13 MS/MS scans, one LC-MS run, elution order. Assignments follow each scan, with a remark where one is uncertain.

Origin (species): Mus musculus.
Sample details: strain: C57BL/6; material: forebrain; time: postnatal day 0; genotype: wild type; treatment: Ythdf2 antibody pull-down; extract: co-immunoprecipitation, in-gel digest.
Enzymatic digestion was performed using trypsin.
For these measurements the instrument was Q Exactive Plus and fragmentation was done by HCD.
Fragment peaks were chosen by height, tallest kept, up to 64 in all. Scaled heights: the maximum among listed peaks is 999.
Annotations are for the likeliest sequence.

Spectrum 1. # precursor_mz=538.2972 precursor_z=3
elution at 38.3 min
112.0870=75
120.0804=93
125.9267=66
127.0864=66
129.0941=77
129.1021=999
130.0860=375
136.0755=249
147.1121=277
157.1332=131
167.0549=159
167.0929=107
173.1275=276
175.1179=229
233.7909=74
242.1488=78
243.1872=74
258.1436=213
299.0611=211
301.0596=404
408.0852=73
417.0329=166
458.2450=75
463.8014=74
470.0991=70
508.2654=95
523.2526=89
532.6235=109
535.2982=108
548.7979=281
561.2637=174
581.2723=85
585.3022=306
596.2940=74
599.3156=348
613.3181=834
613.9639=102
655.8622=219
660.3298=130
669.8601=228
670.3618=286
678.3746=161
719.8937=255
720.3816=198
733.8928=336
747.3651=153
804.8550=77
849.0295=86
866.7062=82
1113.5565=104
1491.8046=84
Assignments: 147.1121 (y1), 458.2450 (y7^2), 585.3022 (b4), 548.7979 (b8^2), 613.3181 (b9^2), 669.8601 (b10^2), 733.8928 (b11^2), 129.1021 (y1-H2O), 130.0860 (y1-NH3), 258.1436 (y2-NH3), 532.6235 (p-NH3^3), 112.0870 (immonium R-NH3), 670.3618 (b10^2 M+1)
Possible peptides:
1. (cam)-RLEELRNQELQK (low)
2. RLEE(cam)LRNQELQK (very low)
3. RLE(cam)ELRNQELQK (very low)
The fragments leave the site open.
Precursor neutral mass: 1611.870 Da

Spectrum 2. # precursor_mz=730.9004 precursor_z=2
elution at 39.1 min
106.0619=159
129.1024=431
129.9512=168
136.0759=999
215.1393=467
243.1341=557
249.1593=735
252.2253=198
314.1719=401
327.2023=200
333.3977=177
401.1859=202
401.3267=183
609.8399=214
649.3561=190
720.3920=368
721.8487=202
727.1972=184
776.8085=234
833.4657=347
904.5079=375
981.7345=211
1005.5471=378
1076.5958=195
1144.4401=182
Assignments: 649.3561 (y5), 720.3920 (y6), 833.4657 (y7), 904.5079 (y8), 1005.5471 (y9), 1076.5958 (y10), 609.8399 (y12^2), 243.1341 (b2), 314.1719 (b3), 129.1024 (y1-H2O), 215.1393 (a2)
Possible peptides:
1. LEAAATALATKSE(cam)K (low)
2. LEAAATALATK(cam)SEK (very low)
The fragments leave the site open.
Precursor neutral mass: 1459.786 Da

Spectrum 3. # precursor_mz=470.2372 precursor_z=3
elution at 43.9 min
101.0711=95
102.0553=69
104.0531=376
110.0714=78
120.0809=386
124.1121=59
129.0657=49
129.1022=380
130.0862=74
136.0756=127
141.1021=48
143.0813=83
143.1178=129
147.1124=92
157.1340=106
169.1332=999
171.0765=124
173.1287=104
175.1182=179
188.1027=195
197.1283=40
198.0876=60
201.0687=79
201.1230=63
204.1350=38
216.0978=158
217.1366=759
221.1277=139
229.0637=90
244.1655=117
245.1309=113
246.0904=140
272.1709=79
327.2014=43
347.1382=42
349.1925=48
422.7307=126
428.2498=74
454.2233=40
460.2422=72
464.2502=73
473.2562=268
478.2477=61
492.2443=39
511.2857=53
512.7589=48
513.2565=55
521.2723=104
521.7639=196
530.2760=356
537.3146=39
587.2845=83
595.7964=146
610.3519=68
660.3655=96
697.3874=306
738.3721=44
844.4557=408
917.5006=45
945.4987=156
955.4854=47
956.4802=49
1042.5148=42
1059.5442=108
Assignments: no assignments
Possible peptides: not identified
Precursor neutral mass: 1407.690 Da

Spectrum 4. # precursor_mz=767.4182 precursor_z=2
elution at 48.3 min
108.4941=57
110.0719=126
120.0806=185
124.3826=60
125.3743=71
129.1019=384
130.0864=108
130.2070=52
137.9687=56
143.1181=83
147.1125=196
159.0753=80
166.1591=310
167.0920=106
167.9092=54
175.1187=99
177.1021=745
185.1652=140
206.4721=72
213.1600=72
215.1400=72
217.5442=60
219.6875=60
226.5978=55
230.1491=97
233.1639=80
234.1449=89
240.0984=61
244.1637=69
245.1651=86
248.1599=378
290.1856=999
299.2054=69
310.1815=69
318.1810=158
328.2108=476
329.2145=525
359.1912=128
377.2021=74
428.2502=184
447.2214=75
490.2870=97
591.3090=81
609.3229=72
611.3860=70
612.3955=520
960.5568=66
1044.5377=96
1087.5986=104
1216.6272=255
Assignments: 147.1125 (y1), 248.1599 (y2), 377.2021 (y3), 490.2870 (y4), 1087.5986 (y9), 318.1810 (b2), 447.2214 (b3), 1044.5377 (b8), 129.1019 (y1-H2O), 130.0864 (y1-NH3), 230.1491 (y2-H2O), 359.1912 (y3-H2O), 177.1021 (a1), 290.1856 (a2), 185.1652 (internal VL-CO), 213.1600 (internal VL), 120.0806 (immonium F)
Possible peptides:
1. (cam)-FLEQQNKVLETK (medium)
Precursor neutral mass: 1532.822 Da

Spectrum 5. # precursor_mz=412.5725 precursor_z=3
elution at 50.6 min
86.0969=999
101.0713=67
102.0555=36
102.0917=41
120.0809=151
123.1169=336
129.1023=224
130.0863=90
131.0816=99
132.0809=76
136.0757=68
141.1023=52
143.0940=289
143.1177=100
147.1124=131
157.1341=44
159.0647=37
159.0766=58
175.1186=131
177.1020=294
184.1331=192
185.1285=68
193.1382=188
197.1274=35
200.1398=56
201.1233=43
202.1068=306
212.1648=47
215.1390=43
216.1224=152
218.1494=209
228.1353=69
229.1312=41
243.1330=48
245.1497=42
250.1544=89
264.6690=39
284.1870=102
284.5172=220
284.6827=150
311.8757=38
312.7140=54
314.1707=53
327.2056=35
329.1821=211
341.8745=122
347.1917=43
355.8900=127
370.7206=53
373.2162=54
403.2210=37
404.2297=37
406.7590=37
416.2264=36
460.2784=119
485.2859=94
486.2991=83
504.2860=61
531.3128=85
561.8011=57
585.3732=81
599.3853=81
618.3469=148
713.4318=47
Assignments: 147.1124 (y1), 218.1494 (y2), 347.1917 (y3), 460.2784 (y4), 531.3128 (y5), 618.3469 (y6), 404.2297 (b3), 129.1023 (y1-H2O), 130.0863 (y1-NH3), 200.1398 (y2-H2O), 201.1233 (y2-NH3), 329.1821 (y3-H2O), 177.1020 (a1), 314.1707 (internal ALE), 86.0969 (immonium L/I), 102.0555 (immonium E), 120.0809 (immonium F)
Possible peptides:
1. (cam)-FKATISALEAK (medium)
Precursor neutral mass: 1234.696 Da

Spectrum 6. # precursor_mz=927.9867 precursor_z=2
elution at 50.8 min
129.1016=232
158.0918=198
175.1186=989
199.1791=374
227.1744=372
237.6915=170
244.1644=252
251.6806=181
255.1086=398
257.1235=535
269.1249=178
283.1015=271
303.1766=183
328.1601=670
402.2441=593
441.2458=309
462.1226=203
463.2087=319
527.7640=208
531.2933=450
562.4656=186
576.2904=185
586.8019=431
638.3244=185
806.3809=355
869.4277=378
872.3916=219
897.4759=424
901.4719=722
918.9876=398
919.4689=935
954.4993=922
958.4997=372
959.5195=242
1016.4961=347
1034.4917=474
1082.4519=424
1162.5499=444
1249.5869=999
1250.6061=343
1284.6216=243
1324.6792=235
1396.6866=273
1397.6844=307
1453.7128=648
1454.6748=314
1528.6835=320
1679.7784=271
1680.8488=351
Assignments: 175.1186 (y1), 303.1766 (y2), 402.2441 (y3), 901.4719 (y8), 1016.4961 (y9), 586.8019 (y10^2), 257.1235 (b2), 328.1601 (b3), 441.2458 (b4), 954.4993 (b8), 1324.6792 (b12), 1453.7128 (b13), 1680.8488 (b15), 158.0918 (y1-NH3), 1284.6216 (y11-NH3), 1397.6844 (y12-NH3), 919.4689 (p-NH3^2), 199.1791 (internal LL-CO), 227.1744 (internal LL)
Possible peptides:
1. (cam)-AQALLERDGLAEEVQR (medium)
Precursor neutral mass: 1853.959 Da

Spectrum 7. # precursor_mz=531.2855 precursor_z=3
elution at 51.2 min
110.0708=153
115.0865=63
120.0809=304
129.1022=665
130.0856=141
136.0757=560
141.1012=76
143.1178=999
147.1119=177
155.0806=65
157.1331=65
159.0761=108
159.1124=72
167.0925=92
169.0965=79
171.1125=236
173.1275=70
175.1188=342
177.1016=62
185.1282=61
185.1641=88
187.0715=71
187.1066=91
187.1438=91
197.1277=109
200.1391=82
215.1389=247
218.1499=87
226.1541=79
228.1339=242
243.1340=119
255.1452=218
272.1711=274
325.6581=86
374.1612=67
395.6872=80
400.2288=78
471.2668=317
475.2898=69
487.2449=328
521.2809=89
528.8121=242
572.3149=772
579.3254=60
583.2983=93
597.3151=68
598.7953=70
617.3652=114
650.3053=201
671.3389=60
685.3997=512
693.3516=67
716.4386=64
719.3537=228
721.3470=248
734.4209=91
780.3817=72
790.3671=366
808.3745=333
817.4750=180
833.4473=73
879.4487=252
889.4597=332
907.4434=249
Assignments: 175.1188 (y1), 272.1711 (y2), 400.2288 (y3), 471.2668 (y4), 572.3149 (y5), 685.3997 (y6), 374.1612 (b2), 487.2449 (b3), 650.3053 (b4), 325.6581 (b4^2), 721.3470 (b5), 808.3745 (b6), 907.4434 (b7), 255.1452 (y2-NH3), 790.3671 (b6-H2O), 395.6872 (b6-H2O^2), 693.3516 (a5), 780.3817 (a6), 879.4487 (a7), 159.0761 (internal AS), 159.1124 (internal SV-CO), 169.0965 (internal SV-H2O), 187.1066 (internal SV), 187.1438 (internal LT-CO), 197.1277 (internal LT-H2O), 215.1389 (internal LT), 136.0757 (immonium Y)
Possible peptides:
1. (cam)-RC(cam)LYASVLTAQPR (medium)
Precursor neutral mass: 1590.835 Da

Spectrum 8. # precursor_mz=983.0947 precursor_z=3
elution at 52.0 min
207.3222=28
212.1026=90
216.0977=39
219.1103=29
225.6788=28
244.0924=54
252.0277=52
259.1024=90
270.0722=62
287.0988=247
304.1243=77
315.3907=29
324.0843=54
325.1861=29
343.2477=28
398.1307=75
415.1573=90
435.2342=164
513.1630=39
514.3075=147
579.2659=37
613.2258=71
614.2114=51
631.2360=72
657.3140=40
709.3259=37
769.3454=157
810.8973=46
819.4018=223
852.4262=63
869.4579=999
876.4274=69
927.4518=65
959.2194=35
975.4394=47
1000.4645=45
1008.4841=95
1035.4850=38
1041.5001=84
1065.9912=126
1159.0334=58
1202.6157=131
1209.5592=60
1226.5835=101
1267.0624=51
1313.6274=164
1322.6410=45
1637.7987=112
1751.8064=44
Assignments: 514.3075 (y4), 869.4579 (y8), 435.2342 (y8^2), 1041.5001 (y10), 1226.5835 (y12), 1313.6274 (y13), 657.3140 (y13^2), 1637.7987 (y16), 819.4018 (y16^2), 876.4274 (y17^2), 1008.4841 (y19^2), 1065.9912 (y20^2), 1159.0334 (y21^2), 1209.5592 (y22^2), 1267.0624 (y23^2), 287.0988 (b2), 415.1573 (b3), 631.2360 (b5), 852.4262 (y8-NH3), 810.8973 (y16-NH3^2), 270.0722 (b2-NH3), 398.1307 (b3-NH3), 513.1630 (b4-NH3), 613.2258 (b5-H2O), 614.2114 (b5-NH3), 259.1024 (a2), 212.1026 (internal NP), 216.0977 (internal TN), 244.0924 (internal DQ), 325.1861 (internal PNL)
Possible peptides:
1. (cam)-NDQDTWDYTNPNLSGQGDPGSNPNKR (low)
2. ND(cam)QDTWDYTNPNLSGQGDPGSNPNKR (very low)
The fragments leave the site open.
Precursor neutral mass: 2946.262 Da

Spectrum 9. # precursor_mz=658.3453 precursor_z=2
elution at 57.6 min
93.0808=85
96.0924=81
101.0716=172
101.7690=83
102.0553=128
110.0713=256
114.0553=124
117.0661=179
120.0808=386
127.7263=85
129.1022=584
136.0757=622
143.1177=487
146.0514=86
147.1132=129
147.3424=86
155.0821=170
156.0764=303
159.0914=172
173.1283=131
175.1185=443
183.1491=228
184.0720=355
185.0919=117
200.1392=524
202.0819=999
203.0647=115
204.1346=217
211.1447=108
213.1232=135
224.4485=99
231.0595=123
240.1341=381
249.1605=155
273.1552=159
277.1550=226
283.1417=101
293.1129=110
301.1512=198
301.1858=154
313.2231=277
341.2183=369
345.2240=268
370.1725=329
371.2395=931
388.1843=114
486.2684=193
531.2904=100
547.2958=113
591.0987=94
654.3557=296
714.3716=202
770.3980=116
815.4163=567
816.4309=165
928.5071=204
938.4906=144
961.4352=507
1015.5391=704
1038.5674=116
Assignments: 175.1185 (y1), 371.2395 (y3), 486.2684 (y4), 714.3716 (y6), 815.4163 (y7), 928.5071 (y8), 1015.5391 (y9), 202.0819 (b2), 301.1512 (b3), 388.1843 (b4), 184.0720 (b2-H2O), 283.1417 (b3-H2O), 370.1725 (b4-H2O), 117.0661 (a1), 273.1552 (a3)
Possible peptides:
1. (cam)-SGVSITIDDPVR (medium)
Precursor neutral mass: 1314.676 Da

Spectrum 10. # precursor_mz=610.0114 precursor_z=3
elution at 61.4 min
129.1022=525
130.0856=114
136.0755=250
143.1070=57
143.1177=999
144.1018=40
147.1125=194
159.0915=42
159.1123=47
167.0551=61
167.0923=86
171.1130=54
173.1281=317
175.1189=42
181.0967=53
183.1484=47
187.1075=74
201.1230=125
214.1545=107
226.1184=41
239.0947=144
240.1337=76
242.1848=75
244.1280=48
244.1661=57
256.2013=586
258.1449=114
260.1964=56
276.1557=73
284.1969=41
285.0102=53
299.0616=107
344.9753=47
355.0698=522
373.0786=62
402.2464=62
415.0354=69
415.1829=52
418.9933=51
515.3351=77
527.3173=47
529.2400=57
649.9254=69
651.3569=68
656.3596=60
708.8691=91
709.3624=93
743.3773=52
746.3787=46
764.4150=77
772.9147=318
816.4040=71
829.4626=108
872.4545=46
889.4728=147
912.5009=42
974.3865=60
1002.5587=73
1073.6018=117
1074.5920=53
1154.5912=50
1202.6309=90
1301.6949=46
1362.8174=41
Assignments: 147.1125 (y1), 276.1557 (y2), 889.4728 (y7), 1002.5587 (y8), 1073.6018 (y9), 1202.6309 (y10), 1301.6949 (y11), 651.3569 (y11^2), 708.8691 (y12^2), 772.9147 (y13^2), 829.4626 (y14^2), 171.1130 (b1), 284.1969 (b2), 527.3173 (b4), 129.1022 (y1-H2O), 130.0856 (y1-NH3), 258.1449 (y2-H2O), 872.4545 (y7-NH3), 143.1177 (a1), 256.2013 (a2), 173.1281 (internal LS-CO), 201.1230 (internal LS), 242.1848 (internal LK), 244.1280 (internal KD), 415.1829 (internal DVEA)
Possible peptides:
1. (cam)-LLKDVEALSQRLEEK (fairly high)
Mods: carbamidomethylation on the N-terminus
Formula: C79H138N22O27
Calculated mass: 1827.0102 Da
Precursor error: +1.2 ppm
Precursor neutral mass: 1827.012 Da
Order not shown by the fragments: S9-E13

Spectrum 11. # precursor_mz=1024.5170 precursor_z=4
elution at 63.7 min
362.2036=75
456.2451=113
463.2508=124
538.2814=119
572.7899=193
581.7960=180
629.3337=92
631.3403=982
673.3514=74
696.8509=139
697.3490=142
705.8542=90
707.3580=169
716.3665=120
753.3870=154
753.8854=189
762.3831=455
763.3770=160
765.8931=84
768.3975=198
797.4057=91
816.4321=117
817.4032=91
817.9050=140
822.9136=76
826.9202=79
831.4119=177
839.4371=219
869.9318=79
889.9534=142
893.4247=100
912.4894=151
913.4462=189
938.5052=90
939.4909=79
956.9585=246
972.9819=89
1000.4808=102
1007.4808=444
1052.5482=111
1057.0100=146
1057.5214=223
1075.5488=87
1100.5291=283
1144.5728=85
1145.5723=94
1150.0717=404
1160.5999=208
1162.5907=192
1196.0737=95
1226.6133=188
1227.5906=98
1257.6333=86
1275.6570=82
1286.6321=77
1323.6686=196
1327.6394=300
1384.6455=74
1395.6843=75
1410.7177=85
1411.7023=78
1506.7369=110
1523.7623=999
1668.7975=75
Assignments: 362.2036 (y3), 463.2508 (y4), 631.3403 (y6), 768.3975 (y7), 839.4371 (y8), 938.5052 (y9), 1052.5482 (y10), 1327.6394 (y12), 869.9318 (y16^2), 913.4462 (y17^2), 956.9585 (y18^2), 1007.4808 (y19^2), 1057.0100 (y20^2), 1100.5291 (y21^2), 1150.0717 (y22^2), 816.4321 (b7), 1160.5999 (b11), 1323.6686 (b12), 1410.7177 (b13), 705.8542 (b13^2), 1286.6321 (b25^2), 817.4032 (y15-H2O^2), 817.9050 (y15-NH3^2), 696.8509 (b13-H2O^2), 697.3490 (b13-NH3^2), 1506.7369 (b14-NH3), 753.3870 (b14-H2O^2), 753.8854 (b14-NH3^2), 797.4057 (b15-NH3^2), 889.9534 (b17-H2O^2), 939.4909 (b18-H2O^2)
Possible peptides:
1. TFPSVRQSSGLYSLSSVVSVTSSSQPVTC(pam)NVAHPATNTK (medium)
Precursor neutral mass: 4094.039 Da

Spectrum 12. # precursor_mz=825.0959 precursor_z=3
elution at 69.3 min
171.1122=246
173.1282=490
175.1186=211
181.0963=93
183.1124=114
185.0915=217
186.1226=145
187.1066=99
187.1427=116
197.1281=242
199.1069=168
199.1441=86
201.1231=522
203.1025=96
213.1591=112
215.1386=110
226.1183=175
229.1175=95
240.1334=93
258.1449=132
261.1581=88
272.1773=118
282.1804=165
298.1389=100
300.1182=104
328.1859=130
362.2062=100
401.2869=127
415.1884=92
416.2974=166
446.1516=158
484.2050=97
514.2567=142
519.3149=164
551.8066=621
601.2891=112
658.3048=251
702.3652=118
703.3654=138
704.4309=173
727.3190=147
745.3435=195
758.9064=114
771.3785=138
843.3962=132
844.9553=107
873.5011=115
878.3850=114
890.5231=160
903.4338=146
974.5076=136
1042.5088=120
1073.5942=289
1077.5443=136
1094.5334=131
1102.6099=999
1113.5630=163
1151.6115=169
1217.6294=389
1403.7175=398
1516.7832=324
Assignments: 519.3149 (y5), 704.4309 (y6), 890.5231 (y8), 1102.6099 (y10), 551.8066 (y10^2), 1217.6294 (y11), 1403.7175 (y12), 702.3652 (y12^2), 1516.7832 (y13), 758.9064 (y13^2), 201.1231 (b2), 745.3435 (b8), 873.5011 (y8-NH3), 183.1124 (b2-H2O), 282.1804 (b3-H2O), 727.3190 (b8-H2O), 173.1282 (a2), 187.1066 (internal SV), 187.1427 (internal TI-CO), 197.1281 (internal TI-H2O), 213.1591 (internal LV), 215.1386 (internal TI), 229.1175 (internal DL), 300.1182 (internal PDS), 328.1859 (internal DLV)
Possible peptides:
1. ISVGSDADLVIWDPDSVK(cam)TISAK (very low)
2. ISVGSDADLVIWDPDSVKTISAK(cam) (very low)
The fragments leave the site open.
Precursor neutral mass: 2472.266 Da

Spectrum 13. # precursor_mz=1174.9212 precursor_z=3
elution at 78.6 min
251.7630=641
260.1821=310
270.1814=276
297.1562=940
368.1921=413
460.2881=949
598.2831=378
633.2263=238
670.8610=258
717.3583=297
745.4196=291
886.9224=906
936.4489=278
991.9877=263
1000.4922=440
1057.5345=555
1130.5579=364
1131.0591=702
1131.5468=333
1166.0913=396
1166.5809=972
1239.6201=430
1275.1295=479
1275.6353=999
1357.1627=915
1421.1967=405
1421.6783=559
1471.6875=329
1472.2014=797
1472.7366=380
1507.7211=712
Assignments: 460.2881 (y4), 745.4196 (y7), 886.9224 (y16^2), 936.4489 (y17^2), 1057.5345 (y19^2), 1131.0591 (y20^2), 1166.5809 (y21^2), 1275.6353 (y23^2), 1357.1627 (y24^2), 1421.6783 (y25^2), 1472.2014 (y26^2), 1507.7211 (y27^2), 991.9877 (y18-H2O^2), 297.1562 (internal PAQ), 368.1921 (internal PAQA), 598.2831 (internal PAQATE)
Possible peptides:
1. VLPAQATEYAFAFIQ(deam)VPQDEDARTDAVDSVVR (low)
Precursor neutral mass: 3521.742 Da